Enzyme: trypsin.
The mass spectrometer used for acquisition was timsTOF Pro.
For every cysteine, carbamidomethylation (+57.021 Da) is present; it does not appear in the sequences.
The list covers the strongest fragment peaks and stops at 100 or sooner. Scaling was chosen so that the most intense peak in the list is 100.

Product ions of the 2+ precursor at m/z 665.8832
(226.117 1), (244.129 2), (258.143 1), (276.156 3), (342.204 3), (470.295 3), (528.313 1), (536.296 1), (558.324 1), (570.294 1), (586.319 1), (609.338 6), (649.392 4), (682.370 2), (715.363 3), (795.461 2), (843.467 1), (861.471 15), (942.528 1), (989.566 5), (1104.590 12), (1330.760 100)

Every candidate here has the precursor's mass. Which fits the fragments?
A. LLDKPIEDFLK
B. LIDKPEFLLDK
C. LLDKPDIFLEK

(C)
Matched b and y ions: 7 for A, 7 for B and 12 for C.

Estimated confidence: high, 99%
Peaks accounted for:
258.143: y2-H2O
276.156: y2
342.204: b3
470.295: b4
528.313: b9++
586.319: internal PDIFL
609.338: y10++
649.392: y5
682.370: b6
715.363: internal PDIFLE
795.461: b7
843.467: y7-H2O
861.471: y7
942.528: b8
989.566: y8
1104.590: y9
1330.760: p